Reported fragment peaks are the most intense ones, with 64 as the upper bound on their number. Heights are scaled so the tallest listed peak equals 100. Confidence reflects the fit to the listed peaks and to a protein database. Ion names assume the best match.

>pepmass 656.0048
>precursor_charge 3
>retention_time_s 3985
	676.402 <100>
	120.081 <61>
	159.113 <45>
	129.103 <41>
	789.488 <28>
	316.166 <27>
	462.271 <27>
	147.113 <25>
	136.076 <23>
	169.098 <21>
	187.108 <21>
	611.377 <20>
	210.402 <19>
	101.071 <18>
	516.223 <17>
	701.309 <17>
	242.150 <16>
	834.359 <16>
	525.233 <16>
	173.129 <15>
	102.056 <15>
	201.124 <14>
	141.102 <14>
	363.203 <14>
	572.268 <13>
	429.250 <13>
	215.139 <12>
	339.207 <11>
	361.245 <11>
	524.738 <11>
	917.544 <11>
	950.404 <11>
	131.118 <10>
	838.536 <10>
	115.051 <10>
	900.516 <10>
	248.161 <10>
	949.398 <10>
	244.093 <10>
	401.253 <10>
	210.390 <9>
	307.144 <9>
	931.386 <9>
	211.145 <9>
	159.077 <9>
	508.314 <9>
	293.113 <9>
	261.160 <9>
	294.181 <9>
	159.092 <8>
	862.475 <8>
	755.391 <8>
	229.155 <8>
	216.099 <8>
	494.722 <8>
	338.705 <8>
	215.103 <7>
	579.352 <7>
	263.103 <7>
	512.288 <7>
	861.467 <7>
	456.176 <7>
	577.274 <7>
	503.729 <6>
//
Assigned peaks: 147.11: y1 +K, 248.16: y2 +T, 361.25: y3 +L, 508.31: y4 +F, 579.35: y5 +A, 676.40: y6 +P, 338.71: y6^2, 789.49: y7 +L, 917.54: y8 +Q, 115.05: b1 +(carb)-A, 572.27: b5, 834.36: b7 +FD, 525.23: b9^2 +NT, 129.10: y1-H2O, 900.52: y8-NH3, 931.39: b8-NH3, 516.22: b9-H2O^2, 316.17: int. PAF, 429.25: int. LPAF, 101.07: immonium Q, 102.06: immonium E, 120.08: immonium F
Peptide: (carb)-AAKEEFDNTQLPAFLTK
ID confidence: 0.85
Close rivals: none in contention
Mods: carbamylation on the N-terminus | Formula: C88H136N22O29 | Error: +4.2 ppm | Cleavages seen: 11 of 16 | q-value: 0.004 | Source protein: Uncharacterized protein LOC116290139 (LOC116290139, A0A6P8H980) | Protein positions: 344-360 | Measured neutral mass: 1964.993 Da | Order taken from the database: A2-E5, F6-D7, N8-T9

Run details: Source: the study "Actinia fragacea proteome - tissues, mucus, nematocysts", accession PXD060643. Taxon: Actinia fragacea. The sample: extract: SDT buffer protein extract, trypsin digest. The digest was prepared with trypsin. Acquired on Q Exactive HF with HCD.